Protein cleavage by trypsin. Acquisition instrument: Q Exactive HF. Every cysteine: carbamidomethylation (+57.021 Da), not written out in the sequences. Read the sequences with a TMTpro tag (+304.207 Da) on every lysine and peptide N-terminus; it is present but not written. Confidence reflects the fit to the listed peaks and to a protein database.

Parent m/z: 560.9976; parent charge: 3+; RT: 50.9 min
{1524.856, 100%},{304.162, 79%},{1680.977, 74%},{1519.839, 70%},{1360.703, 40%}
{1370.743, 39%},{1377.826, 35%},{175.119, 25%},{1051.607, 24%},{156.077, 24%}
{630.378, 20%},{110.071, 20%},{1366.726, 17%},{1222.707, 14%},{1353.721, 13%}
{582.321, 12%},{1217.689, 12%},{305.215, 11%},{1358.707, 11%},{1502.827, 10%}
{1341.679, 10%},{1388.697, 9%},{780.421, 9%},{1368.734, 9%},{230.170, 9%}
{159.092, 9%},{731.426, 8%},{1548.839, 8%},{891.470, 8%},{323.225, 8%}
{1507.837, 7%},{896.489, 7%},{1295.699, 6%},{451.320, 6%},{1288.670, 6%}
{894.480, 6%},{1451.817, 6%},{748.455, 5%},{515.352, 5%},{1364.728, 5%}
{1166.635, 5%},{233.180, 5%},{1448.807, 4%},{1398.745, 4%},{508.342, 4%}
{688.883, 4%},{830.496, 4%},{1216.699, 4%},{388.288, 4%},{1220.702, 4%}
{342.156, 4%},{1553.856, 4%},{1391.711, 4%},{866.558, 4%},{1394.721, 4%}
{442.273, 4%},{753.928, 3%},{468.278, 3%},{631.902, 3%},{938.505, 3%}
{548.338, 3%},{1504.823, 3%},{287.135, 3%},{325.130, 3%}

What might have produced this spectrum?
PLDTVKDER [0.99]

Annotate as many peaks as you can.
304.162  y2
1680.977  precursor
1377.826  b7
175.119  y1
1051.607  y6
630.378  b3
305.215  cleaved tag
731.426  b4
748.455  DTVK internal
515.352  b2
1166.635  y7
830.496  b5
631.902  b6++
287.135  y2-NH3

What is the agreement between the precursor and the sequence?
The deviation from the calculated m/z of 560.9974 is +0.4 ppm.

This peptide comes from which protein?
Microtubule-associated protein 2 (Map2, P15146), residues 325 to 333.

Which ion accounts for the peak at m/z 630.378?
The signal at m/z 630.378 is annotated b3: the first 3 residues (PLD), charge 1+.

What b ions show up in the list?
b2, b3, b4, b5, b6 and b7.